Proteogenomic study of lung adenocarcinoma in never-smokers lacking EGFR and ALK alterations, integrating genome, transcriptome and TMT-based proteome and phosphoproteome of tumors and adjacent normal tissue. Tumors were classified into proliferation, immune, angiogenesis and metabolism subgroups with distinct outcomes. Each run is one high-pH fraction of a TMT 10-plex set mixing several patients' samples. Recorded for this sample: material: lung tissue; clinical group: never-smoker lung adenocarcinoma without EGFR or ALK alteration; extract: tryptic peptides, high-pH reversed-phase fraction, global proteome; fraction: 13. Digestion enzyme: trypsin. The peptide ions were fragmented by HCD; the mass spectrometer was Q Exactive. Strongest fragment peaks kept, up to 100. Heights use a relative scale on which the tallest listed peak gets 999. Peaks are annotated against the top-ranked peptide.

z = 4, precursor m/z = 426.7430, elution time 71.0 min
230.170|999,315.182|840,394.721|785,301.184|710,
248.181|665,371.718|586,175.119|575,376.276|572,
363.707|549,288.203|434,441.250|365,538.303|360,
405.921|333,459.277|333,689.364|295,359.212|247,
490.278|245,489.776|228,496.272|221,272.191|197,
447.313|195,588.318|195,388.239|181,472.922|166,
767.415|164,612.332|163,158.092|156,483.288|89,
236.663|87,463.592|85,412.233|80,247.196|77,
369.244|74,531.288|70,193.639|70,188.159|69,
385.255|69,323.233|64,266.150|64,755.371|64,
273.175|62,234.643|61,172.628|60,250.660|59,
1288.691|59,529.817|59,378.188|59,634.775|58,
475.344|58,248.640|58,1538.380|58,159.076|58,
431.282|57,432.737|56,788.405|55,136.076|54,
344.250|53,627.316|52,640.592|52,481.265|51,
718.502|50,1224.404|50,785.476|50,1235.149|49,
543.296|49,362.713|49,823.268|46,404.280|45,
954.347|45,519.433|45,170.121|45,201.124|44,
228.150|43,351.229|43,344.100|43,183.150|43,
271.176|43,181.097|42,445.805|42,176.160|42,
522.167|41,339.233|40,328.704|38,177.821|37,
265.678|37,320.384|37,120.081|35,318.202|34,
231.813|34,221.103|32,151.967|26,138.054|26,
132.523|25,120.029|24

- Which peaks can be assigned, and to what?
  175.119 = y1; 288.203 = y2; 531.288 = y4; 266.150 = y4++; 441.250 = y7++; 489.776 = y8++; 538.303 = y9++; 193.639 = b1++; 250.660 = b2++; 315.182 = b3++; 363.707 = b4++; 412.233 = b5++; 472.922 = b10+++; 158.092 = y1-NH3; 271.176 = y2-NH3; 767.415 = y6-NH3; 432.737 = y7-NH3++; 481.265 = y8-NH3++; 483.288 = b2-NH3; 612.332 = b3-NH3; 230.170 = cleaved tag; 490.278 = y8++ isotope

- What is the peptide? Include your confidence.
  [+229.1629]-RNEPPPPRNELR
Match probability: 0.99
Alternatives: n/a